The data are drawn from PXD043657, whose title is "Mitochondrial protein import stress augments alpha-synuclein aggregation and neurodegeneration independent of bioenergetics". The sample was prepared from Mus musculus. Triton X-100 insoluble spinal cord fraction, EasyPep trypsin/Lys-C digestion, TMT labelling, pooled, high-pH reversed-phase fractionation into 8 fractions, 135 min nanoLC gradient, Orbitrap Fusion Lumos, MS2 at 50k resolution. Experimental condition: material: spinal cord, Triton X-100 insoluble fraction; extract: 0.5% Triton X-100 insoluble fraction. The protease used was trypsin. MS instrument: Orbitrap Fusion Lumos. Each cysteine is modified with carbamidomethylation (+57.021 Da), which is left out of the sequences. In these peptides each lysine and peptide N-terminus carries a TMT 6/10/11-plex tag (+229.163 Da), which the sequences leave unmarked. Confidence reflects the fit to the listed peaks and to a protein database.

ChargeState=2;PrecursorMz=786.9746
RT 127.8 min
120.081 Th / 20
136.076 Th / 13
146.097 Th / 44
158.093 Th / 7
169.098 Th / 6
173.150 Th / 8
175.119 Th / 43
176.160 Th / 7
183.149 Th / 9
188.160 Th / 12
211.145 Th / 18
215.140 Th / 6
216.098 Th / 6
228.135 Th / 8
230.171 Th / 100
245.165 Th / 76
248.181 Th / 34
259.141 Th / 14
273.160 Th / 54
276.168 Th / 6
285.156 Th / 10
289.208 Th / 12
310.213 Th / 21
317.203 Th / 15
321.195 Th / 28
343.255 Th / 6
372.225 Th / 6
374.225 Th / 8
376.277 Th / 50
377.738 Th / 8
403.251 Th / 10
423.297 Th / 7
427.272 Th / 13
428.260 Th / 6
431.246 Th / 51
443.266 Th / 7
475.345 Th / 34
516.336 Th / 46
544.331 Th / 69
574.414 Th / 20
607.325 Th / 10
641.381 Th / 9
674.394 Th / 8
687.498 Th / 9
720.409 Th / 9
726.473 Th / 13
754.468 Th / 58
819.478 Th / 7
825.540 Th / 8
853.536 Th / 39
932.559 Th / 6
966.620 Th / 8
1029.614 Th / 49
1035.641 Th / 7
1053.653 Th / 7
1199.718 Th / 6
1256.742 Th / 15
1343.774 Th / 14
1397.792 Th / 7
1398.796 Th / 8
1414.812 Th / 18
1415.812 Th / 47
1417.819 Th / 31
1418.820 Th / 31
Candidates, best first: {"SGGLPLVLSMLTR": 0.99}
Modified residues: only the fixed ones
Elemental formula: C67[13C]4H126N17[15N]O19S
Protein match: Ubiquitin carboxyl-terminal hydrolase 9X (Usp9x, P70398)
Organism: Mus musculus
Precursor neutral mass: 1571.935 Da
Assigned peaks:
158.09 → y1-NH3
175.12 → y1
228.14 → int GGL
230.17 → cleaved tag
259.14 → y2-NH3
276.17 → y2
289.21 → a1
310.21 → int PLV
317.20 → b1
372.23 → y3-NH3
374.23 → b2
403.25 → a3
423.30 → int LPLV
431.25 → b3
516.34 → a4
544.33 → b4
607.33 → y5
641.38 → b5
720.41 → y6
726.47 → a6
754.47 → b6
819.48 → y7
825.54 → a7
853.54 → b7
932.56 → y8
966.62 → b8
1029.61 → y9
1035.64 → b9-H2O
1053.65 → b9
1199.72 → y11
1256.74 → y12